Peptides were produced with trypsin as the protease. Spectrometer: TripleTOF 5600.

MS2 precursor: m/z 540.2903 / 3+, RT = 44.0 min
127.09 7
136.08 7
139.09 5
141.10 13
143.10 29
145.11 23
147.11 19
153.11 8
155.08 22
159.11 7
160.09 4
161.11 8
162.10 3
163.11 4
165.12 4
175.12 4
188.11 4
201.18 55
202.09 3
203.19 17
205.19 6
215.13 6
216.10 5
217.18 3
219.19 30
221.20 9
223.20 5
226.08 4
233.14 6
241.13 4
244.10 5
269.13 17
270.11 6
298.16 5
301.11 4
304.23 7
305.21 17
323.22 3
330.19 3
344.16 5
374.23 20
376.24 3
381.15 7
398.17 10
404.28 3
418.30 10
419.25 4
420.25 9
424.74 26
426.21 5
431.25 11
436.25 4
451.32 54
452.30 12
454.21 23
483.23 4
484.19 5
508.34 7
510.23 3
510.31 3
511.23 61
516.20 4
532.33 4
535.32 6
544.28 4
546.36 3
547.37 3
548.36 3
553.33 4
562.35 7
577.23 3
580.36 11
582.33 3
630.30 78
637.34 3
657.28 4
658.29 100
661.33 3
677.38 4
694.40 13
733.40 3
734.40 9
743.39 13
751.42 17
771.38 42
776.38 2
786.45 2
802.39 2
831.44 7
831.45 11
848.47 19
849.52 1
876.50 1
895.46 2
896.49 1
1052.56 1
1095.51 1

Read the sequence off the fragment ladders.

From precursor m/z 540.2903 and charge 3+, the neutral mass comes to 1617.849 Da.

The y ions, taken from the C-terminus, build up from water plus a proton (19.018):
y1 451.32: +432.30 = K(+304.21)
y2 580.36: +129.04 = E
y3 694.40: +114.04 = N
y4 751.42: +57.02 = G
y5 848.47: +97.05 = P
Gap from the last y ion to MH+: 770.39 = an unassigned stretch

Reading the b ions from the N-terminus, with a proton (1.007) as the start:
b1 454.21: +453.20 = C(+45.99) with the terminal +304.21
b2 511.23: +57.02 = G
b3 658.29: +147.06 = F
b4 771.38: +113.09 = L/I

It matches [iTRAQ8plex]-C[Methylthio]GFLPGNEK[iTRAQ8plex], which is 1617.847 Da by calculation. The ladders do not distinguish L from I.

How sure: 99%
Annotated peaks: {"internal PG-28": 127.09, "internal PG": 155.08, "internal GNE": 301.11, "y5(2+)": 424.74, "a1": 426.21, "y1": 451.32, "b1": 454.21, "a2": 483.23, "b2": 511.23, "y2-18": 562.35, "y2": 580.36, "a3": 630.30, "b3": 658.29, "y3-17": 677.38, "y3": 694.40, "y4-18": 733.40, "y4-17": 734.40, "y4": 751.42, "b4": 771.38, "y5-17": 831.45, "y5": 848.47}